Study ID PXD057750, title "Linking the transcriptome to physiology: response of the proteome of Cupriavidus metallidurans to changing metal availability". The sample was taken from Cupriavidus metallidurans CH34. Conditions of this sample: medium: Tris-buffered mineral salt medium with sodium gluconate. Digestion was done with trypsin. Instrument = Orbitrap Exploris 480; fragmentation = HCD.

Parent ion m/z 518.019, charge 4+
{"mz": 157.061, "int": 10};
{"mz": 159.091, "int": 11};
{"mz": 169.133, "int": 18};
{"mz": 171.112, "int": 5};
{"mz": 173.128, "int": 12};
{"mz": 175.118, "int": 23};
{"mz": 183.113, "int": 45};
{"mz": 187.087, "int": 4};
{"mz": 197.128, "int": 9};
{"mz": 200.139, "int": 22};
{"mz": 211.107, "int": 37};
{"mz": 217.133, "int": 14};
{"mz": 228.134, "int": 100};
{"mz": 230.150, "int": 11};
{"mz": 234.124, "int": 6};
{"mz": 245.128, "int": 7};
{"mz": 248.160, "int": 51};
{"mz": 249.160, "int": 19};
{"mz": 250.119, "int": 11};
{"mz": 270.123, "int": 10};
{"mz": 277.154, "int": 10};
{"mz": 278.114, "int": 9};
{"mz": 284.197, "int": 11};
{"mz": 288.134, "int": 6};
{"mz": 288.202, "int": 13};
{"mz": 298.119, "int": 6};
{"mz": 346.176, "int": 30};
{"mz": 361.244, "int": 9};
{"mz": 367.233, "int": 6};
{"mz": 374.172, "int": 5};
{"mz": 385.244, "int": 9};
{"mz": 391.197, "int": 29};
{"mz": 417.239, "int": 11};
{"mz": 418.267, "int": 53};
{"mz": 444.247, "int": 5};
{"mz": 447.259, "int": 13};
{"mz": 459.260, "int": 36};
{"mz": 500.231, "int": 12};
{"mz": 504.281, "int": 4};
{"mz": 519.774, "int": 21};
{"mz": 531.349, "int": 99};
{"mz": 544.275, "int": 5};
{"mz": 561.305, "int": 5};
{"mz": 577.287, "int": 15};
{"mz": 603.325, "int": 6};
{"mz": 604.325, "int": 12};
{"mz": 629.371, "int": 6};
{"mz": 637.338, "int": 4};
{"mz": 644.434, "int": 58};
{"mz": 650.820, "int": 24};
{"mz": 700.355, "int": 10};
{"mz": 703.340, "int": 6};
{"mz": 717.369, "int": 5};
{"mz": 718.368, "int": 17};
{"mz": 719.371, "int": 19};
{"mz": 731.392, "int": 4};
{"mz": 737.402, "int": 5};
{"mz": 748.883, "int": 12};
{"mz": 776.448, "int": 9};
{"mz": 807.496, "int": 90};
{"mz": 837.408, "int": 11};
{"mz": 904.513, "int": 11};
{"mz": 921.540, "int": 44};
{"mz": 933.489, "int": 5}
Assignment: GVPFATPVFDGAHEAEIRR [90%]
Mods: none
Chemical formula: C93H141N27O27
Share of listed intensity explained: 9%
Bond coverage: 6 of 18
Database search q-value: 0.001
Protein match: DNA-directed RNA polymerase subunit beta (rpoB, Q1LI20)
Neutral mass: 2068.047 Da
Residues whose order the peaks leave open: G1-T6, G11-R18
Ions assigned:
{"mz": 157.061, "int": 10} none;
{"mz": 159.091, "int": 11} none;
{"mz": 169.133, "int": 18} none;
{"mz": 171.112, "int": 5} none;
{"mz": 173.128, "int": 12} none;
{"mz": 175.118, "int": 23} y1;
{"mz": 183.113, "int": 45} none;
{"mz": 187.087, "int": 4} none;
{"mz": 197.128, "int": 9} none;
{"mz": 200.139, "int": 22} none;
{"mz": 211.107, "int": 37} none;
{"mz": 217.133, "int": 14} none;
{"mz": 228.134, "int": 100} none;
{"mz": 230.150, "int": 11} none;
{"mz": 234.124, "int": 6} none;
{"mz": 245.128, "int": 7} none;
{"mz": 248.160, "int": 51} none;
{"mz": 249.160, "int": 19} none;
{"mz": 250.119, "int": 11} none;
{"mz": 270.123, "int": 10} none;
{"mz": 277.154, "int": 10} none;
{"mz": 278.114, "int": 9} none;
{"mz": 284.197, "int": 11} none;
{"mz": 288.134, "int": 6} none;
{"mz": 288.202, "int": 13} none;
{"mz": 298.119, "int": 6} none;
{"mz": 346.176, "int": 30} none;
{"mz": 361.244, "int": 9} none;
{"mz": 367.233, "int": 6} none;
{"mz": 374.172, "int": 5} none;
{"mz": 385.244, "int": 9} none;
{"mz": 391.197, "int": 29} none;
{"mz": 417.239, "int": 11} none;
{"mz": 418.267, "int": 53} none;
{"mz": 444.247, "int": 5} none;
{"mz": 447.259, "int": 13} none;
{"mz": 459.260, "int": 36} none;
{"mz": 500.231, "int": 12} none;
{"mz": 504.281, "int": 4} none;
{"mz": 519.774, "int": 21} y9++;
{"mz": 531.349, "int": 99} none;
{"mz": 544.275, "int": 5} none;
{"mz": 561.305, "int": 5} none;
{"mz": 577.287, "int": 15} y10++;
{"mz": 603.325, "int": 6} none;
{"mz": 604.325, "int": 12} none;
{"mz": 629.371, "int": 6} none;
{"mz": 637.338, "int": 4} none;
{"mz": 644.434, "int": 58} none;
{"mz": 650.820, "int": 24} y11++;
{"mz": 700.355, "int": 10} y12++;
{"mz": 703.340, "int": 6} none;
{"mz": 717.369, "int": 5} none;
{"mz": 718.368, "int": 17} none;
{"mz": 719.371, "int": 19} none;
{"mz": 731.392, "int": 4} none;
{"mz": 737.402, "int": 5} none;
{"mz": 748.883, "int": 12} y13++;
{"mz": 776.448, "int": 9} none;
{"mz": 807.496, "int": 90} none;
{"mz": 837.408, "int": 11} none;
{"mz": 904.513, "int": 11} none;
{"mz": 921.540, "int": 44} none;
{"mz": 933.489, "int": 5} none
Probable co-eluting peptide: LNYILGITK (2+, m/z 517.82): b2 228.13, y2 248.16, y3 361.24, b3 391.20, y4 418.27, b4 504.28, y5 531.35, y6 644.43, y7 807.50, y8 921.54